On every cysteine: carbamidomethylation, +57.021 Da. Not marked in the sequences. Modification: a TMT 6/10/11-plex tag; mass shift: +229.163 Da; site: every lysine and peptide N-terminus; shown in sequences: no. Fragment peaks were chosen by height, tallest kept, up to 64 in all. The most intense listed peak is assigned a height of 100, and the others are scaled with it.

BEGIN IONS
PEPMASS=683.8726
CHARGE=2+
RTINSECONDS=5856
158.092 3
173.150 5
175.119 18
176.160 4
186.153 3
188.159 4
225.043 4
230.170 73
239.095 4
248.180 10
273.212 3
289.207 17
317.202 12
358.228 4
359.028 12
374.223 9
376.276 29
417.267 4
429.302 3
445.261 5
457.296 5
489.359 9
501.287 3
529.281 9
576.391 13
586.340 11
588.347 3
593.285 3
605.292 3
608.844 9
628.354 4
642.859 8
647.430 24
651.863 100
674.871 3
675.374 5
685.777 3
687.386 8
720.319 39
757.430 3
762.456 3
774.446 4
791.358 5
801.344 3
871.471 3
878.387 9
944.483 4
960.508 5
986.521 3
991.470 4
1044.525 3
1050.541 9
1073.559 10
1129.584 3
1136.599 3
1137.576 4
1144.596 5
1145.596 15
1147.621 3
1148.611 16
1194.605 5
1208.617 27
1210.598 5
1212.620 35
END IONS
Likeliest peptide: SGACDASIK, very strong, 99%
Modified residues: only the fixed ones; Chemical formula: C51[13C]8H101N13[15N]2O19S; Error: -1.6 ppm; Matched intensity: 41%; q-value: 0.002; Taxon: Homo sapiens; Precursor neutral mass: 1365.731 Da; Specificity: one end was not made by the enzyme
Ion assignments: y1+ (376.276) | y2+ (489.359) | y3+ (576.391) | y4+ (647.430) | y5+ (762.456) | y8+ (1050.541) | b1+ (317.202) | b2+ (374.223) | b3+ (445.261) | b4+ (605.292) | b5+ (720.319) | b6+ (791.358) | b7+ (878.387) | b8+ (991.470) | a1+ (289.207) | a3+ (417.267) | p-H2O++ (674.871) | whole tag (230.170) | p-H2O++ iso1 (675.374)

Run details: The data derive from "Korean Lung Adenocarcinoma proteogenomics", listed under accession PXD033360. organism=Homo sapiens. Conditions of this sample: material: lung tissue; clinical group: never-smoker lung adenocarcinoma without EGFR or ALK alteration; extract: tryptic peptides, high-pH reversed-phase fraction, global proteome; fraction: 11. The digest was prepared with trypsin. Instrument: Q Exactive, HCD.